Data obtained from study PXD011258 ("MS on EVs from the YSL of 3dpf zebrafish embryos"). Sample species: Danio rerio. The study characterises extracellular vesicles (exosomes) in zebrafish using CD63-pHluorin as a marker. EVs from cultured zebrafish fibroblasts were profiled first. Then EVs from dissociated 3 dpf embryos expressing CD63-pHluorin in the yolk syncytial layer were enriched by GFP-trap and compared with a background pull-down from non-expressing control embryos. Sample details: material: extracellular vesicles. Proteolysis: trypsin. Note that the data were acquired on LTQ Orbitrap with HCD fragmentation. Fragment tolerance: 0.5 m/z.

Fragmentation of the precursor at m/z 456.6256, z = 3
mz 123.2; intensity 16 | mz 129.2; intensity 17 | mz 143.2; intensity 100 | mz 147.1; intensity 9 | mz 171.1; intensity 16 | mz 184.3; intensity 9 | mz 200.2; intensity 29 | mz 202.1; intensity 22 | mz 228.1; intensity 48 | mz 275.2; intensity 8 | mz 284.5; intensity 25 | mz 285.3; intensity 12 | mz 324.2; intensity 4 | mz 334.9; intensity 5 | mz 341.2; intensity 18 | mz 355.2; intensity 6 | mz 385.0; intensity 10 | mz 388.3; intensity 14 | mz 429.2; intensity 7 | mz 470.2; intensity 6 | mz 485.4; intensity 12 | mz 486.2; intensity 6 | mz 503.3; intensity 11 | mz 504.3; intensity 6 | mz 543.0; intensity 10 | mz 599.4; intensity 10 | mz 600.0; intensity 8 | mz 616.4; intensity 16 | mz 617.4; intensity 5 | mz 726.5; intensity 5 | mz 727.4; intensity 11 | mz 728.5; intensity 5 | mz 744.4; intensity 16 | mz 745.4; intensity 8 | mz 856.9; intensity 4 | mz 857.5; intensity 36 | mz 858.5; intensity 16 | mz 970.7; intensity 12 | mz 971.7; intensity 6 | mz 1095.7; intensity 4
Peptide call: GILNILQLN[+0.9840]LKK (near certain, 98%)
Explained intensity: 54%
Bonds covered: 10 of 11
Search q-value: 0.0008
Precursor neutral mass: 1366.855 Da
Ion assignments:
143.2 → a2
857.5 → y7
616.4 → y5
171.1 → b2
744.4 → y6
858.5 → y7 isotope
388.3 → y3
970.7 → y8
485.4 → y4-H2O
503.3 → y4
543.0 → y9 2+
599.4 → y10 2+ or y5-NH3
147.1 → y1
745.4 → y6 isotope
275.2 → y2
429.2 → y7 2+
971.7 → y8 isotope
617.4 → y5 isotope
324.2 → y8 3+